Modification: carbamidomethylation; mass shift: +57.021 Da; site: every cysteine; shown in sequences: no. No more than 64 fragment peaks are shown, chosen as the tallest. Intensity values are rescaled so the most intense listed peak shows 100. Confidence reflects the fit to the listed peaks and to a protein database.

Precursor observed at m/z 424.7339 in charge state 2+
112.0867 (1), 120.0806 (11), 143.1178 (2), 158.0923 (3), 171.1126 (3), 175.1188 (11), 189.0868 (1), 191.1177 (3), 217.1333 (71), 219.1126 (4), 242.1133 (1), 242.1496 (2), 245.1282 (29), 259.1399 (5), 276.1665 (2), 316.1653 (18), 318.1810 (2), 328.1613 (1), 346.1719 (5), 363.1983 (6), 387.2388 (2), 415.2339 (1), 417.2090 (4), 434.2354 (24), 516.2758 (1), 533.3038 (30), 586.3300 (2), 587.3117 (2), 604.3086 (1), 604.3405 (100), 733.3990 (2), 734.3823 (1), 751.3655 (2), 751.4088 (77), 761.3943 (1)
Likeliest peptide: PFAVASTR (99%)
Mods: none
Error: -2.3 ppm
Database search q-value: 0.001
Precursor neutral mass: 847.453 Da
Stretches of unproven order: none
Fragment annotation:
175.1188	y1
276.1665	y2
363.1983	y3
434.2354	y4
533.3038	y5
604.3405	y6
751.4088	y7
245.1282	b2
316.1653	b3
415.2339	b4
158.0923	y1-NH3
259.1399	y2-NH3
346.1719	y3-NH3
417.2090	y4-NH3
516.2758	y5-NH3
586.3300	y6-H2O
587.3117	y6-NH3
733.3990	y7-H2O
734.3823	y7-NH3
217.1333	a2
387.2388	a4
143.1178	int(AV-CO)
171.1126	int(AV)
189.0868	int(ST)
191.1177	int(FA-CO)
219.1126	int(FA)
242.1496	int(AVA)
318.1810	int(FAV)
112.0867	immonium R-NH3
120.0806	immonium F

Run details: In terms of species, the sample is from Mus musculus. Recorded for this sample: material: blood plasma. The protease here was trypsin. Peptides were fragmented with HCD.